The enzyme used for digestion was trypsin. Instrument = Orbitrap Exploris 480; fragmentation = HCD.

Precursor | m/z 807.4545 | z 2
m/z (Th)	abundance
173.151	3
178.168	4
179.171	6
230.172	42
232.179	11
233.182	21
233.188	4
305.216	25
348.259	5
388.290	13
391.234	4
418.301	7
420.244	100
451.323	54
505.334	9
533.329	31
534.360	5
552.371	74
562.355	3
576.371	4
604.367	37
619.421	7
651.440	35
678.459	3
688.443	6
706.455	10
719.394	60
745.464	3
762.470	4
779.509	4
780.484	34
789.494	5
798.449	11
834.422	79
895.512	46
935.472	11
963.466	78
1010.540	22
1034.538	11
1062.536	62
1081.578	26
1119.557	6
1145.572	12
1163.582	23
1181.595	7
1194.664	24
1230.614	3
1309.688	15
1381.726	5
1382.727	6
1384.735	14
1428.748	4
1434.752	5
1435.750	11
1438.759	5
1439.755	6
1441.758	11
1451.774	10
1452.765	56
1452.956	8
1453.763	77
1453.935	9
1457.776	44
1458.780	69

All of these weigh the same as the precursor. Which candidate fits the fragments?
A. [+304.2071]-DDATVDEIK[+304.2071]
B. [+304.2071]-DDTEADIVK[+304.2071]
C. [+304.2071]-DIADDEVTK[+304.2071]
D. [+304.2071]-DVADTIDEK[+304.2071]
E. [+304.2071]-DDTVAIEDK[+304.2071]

Selected: C, [+304.2071]-DIADDEVTK[+304.2071]. A count of matched b and y ions gives 4 for A, 4 for B, 16 for C, 5 for D and 4 for E.

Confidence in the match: confident
Peaks accounted for:
cleaved tag	305.216
b1	420.244
y1	451.323
a2	505.334
b2	533.329
y2-H2O	534.360
y2	552.371
a3	576.371
b3	604.367
y3	651.440
b4	719.394
y4-H2O	762.470
y4	780.484
precursor-H2O(2+)	798.449
b5	834.422
y5	895.512
a6	935.472
b6	963.466
y6	1010.540
a7	1034.538
b7	1062.536
y7	1081.578
b8-H2O	1145.572
b8	1163.582
y8	1194.664